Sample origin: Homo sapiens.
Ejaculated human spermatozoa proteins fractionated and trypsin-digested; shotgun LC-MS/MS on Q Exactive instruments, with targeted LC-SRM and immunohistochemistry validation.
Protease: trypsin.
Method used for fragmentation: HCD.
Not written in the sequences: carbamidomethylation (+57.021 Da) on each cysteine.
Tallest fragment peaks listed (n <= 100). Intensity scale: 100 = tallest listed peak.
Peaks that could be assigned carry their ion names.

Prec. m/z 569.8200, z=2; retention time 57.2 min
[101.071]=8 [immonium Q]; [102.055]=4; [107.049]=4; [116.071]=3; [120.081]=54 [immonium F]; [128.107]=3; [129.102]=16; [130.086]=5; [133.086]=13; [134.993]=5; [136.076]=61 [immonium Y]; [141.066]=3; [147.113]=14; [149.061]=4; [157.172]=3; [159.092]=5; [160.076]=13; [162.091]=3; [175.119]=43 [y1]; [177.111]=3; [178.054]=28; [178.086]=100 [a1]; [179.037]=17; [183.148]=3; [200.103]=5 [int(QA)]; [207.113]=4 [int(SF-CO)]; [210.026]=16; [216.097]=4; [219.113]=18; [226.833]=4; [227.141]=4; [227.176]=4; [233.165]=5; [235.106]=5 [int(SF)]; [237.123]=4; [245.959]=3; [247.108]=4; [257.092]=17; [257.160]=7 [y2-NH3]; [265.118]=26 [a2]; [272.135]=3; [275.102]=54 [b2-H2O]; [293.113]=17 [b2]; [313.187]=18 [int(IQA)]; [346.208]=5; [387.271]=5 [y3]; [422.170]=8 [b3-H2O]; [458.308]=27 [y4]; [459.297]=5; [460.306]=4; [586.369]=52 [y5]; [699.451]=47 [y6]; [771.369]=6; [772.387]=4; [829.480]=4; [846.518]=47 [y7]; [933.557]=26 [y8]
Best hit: (ac)-YSFIQALVR [good]
PTMs: acetylation on the N-terminus
Theoretical neutral mass: 1137.6182 Da
Precursor mass error: +6.3 ppm
Matched intensity: 70%
Backbone bonds with an ion: 7 of 8
Protein match: Nuclear pore complex protein Nup205 (NUP205, Q92621)
Taxon: Homo sapiens